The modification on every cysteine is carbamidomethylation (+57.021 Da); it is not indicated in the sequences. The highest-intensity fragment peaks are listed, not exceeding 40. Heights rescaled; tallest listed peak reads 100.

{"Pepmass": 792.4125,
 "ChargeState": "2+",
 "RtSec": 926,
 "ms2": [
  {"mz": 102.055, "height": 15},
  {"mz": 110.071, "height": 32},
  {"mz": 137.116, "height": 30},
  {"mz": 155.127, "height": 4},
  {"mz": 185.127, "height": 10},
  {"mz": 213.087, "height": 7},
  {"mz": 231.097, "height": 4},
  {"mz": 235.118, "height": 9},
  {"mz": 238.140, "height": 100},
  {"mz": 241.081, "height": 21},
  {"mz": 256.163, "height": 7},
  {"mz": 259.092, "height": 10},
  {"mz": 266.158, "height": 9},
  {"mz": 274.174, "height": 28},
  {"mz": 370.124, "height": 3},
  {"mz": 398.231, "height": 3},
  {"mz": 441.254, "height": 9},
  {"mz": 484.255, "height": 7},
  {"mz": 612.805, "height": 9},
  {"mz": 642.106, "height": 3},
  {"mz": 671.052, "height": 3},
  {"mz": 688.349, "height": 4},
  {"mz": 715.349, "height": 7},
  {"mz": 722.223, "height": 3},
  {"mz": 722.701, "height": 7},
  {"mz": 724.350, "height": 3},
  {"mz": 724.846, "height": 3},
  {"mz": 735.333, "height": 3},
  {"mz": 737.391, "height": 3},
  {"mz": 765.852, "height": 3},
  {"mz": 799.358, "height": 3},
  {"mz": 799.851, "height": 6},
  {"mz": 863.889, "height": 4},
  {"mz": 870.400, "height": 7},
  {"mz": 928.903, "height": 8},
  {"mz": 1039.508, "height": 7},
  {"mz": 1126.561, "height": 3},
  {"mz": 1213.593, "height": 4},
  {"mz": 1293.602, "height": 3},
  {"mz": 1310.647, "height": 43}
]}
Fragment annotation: 1310.647 (y12) | 110.071 (immonium H) | 137.116 (y1-H2O) | 274.174 (b2) | 102.055 (immonium E) | 441.254 (y4) | 266.158 (y2-NH3) | 256.163 (b2-H2O) | 715.349 (b13^2) | 155.127 (y1) | 1213.593 (y11) | 724.846 (y13^2 iso1) | 1126.561 (y10) | 724.350 (y13^2)
Putative IDs:
  K(+8)HPSSPECLVSAQK(+8) (confidence 90%)
Modifications: a heavy SILAC label on K1 and a heavy SILAC label on K14 | Chemical formula: C54[13C]12H110N16[15N]4O22S | Monoisotopic mass: 1582.8108 Da | Explained intensity: 44% | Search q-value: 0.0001 | From protein: Nuclear mitotic apparatus protein 1 (NUMA1, Q14980) | Position in protein: 73-86 | Protein's organism: Homo sapiens | Neutral mass: 1582.810 Da

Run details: Sample species: Homo sapiens. Conditions of this sample: strain: HEK293T; material: nuclear extract pull-down; extract: mononucleosome pull-down, in-gel digest; bait: H2AK119ub1 mononucleosome and unmodified H2A mononucleosome mixed. Digestion enzyme: trypsin. Instrument: Q Exactive; fragmentation: HCD.